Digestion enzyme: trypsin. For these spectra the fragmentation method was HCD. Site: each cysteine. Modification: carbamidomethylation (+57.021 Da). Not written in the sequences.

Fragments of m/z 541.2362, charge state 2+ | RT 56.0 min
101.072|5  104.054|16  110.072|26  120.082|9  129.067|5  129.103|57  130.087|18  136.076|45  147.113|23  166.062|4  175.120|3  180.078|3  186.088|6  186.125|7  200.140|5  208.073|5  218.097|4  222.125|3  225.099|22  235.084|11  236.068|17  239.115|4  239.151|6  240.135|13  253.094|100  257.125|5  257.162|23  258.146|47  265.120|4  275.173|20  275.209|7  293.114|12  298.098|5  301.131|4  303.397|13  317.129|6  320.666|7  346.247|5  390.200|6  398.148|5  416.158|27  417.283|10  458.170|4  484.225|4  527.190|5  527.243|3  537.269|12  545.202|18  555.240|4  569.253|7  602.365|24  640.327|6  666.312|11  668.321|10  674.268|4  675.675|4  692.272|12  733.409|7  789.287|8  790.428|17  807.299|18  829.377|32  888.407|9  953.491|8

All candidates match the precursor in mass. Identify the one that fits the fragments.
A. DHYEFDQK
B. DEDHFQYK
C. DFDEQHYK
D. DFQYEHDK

A: DHYEFDQK.

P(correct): 99%
Peaks accounted for: 253.094: b2; 129.103: y1-H2O; 258.146: y2-NH3; 136.076: imm. Y; 829.377: y6; 416.158: b3; 110.072: imm. H; 147.113: y1; 257.162: y2-H2O; 225.099: a2; 275.173: y2; 807.299: b6; 545.202: b4; 130.087: y1-NH3; 293.114: YE internal; 692.272: b5; 537.269: y4; 666.312: y5; 235.084: b2-H2O; 120.082: imm. F; 789.287: b6-H2O; 390.200: y3; 398.148: b3-H2O; 101.072: imm. Q; 527.190: b4-H2O; 301.131: HY internal; 265.120: YE-CO internal